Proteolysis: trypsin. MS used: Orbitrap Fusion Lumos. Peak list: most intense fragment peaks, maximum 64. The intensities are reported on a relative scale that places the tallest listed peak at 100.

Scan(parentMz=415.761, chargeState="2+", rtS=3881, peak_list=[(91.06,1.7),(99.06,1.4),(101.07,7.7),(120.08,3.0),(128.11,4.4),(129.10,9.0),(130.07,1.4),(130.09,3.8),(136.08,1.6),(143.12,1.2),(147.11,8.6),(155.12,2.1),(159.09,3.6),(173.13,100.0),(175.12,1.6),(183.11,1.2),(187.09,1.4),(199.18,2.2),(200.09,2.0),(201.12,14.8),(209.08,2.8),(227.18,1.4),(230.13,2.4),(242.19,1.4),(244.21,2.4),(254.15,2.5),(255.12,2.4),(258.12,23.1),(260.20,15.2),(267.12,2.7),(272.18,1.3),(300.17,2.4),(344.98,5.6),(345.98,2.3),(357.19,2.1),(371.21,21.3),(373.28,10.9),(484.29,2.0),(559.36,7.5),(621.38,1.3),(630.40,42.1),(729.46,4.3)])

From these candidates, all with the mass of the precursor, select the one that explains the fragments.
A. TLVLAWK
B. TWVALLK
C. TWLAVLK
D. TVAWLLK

Pick D, TVAWLLK. Looking at matched b and y ions, we get 2 for A, 4 for B, 3 for C and 7 for D.

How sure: 99%
Peak labels:
y1	147.11
y2	260.20
y3	373.28
y4	559.36
y5	630.40
y6	729.46
b2	201.12
y1-H2O	129.10
y1-NH3	130.09
y2-H2O	242.19
b2-H2O	183.11
b3-H2O	254.15
a2	173.13
internal-LL-CO	199.18
internal-LL	227.18
internal-AW-CO	230.13
internal-AW	258.12
internal-WL-CO	272.18
internal-WL	300.17
internal-VAW	357.19
internal-AWL	371.21
internal-AWLL	484.29
immonium W	159.09